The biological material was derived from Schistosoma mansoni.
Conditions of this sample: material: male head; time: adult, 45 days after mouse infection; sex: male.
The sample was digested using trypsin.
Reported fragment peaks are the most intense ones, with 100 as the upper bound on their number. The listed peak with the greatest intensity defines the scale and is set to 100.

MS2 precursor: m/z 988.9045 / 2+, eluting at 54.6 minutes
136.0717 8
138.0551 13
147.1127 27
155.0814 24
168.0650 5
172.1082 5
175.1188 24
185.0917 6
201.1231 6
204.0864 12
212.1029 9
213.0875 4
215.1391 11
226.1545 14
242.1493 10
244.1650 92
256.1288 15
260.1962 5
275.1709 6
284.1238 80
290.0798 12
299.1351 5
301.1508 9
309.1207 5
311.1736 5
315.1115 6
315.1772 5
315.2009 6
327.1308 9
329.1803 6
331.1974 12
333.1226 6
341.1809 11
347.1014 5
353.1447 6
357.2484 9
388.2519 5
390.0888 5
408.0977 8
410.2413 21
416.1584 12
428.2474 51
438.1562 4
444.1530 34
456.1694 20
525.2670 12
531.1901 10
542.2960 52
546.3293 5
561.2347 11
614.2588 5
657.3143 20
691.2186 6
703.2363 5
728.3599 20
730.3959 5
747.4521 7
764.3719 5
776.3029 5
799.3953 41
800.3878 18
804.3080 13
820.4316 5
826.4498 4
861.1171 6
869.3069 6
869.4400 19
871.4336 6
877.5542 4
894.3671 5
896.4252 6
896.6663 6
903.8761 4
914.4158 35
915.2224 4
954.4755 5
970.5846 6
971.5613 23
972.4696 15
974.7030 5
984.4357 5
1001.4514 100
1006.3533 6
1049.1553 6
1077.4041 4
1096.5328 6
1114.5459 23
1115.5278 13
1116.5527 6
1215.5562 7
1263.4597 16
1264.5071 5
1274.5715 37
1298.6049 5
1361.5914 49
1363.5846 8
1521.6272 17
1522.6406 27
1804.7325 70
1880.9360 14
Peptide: GDPGEC[Carbamidomethyl]SC[Carbamidomethyl]LSDAADNPSPK
Chance of being right: 0.99
Could also be: -
Modifications: carbamidomethylation on C6 and carbamidomethylation on C8; Formula: C77H121N23O34S2; Monoisotopic mass: 1975.7888 Da; Precursor mass error: +2.9 ppm; Intensity explained: 67%; Cleavages seen: 16 of 18
Peaks accounted for: {"147.11": "y1", "244.17": "y2", "331.20": "y3", "428.25": "y4", "542.30": "y5", "657.31": "y6", "728.36": "y7", "799.40": "y8", "914.42": "y9", "1001.45": "y10", "1114.55": "y11", "1274.57": "y12", "1361.59": "y13", "1521.63": "y14", "1804.73": "y17", "327.13": "b4", "456.17": "b5", "703.24": "b7", "226.15": "y2-H2O", "410.24": "y4-H2O", "525.27": "y5-NH3", "896.43": "y9-H2O", "984.44": "y10-NH3", "1096.53": "y11-H2O", "894.37": "y17-NH3++", "309.12": "b4-H2O", "438.16": "b5-H2O", "299.14": "a4", "155.08": "PG internal", "185.09": "PS internal", "201.12": "LS internal", "212.10": "NP internal", "213.09": "DP internal", "284.12": "PGE internal", "290.08": "EC[Carbamidomethyl] internal", "347.10": "GEC[Carbamidomethyl] internal", "390.09": "C[Carbamidomethyl]SC[Carbamidomethyl]-H2O internal", "408.10": "C[Carbamidomethyl]SC[Carbamidomethyl] internal", "444.15": "PGEC[Carbamidomethyl] internal", "531.19": "PGEC[Carbamidomethyl]S internal", "691.22": "PGEC[Carbamidomethyl]SC[Carbamidomethyl] internal", "1522.64": "y14 M+1"}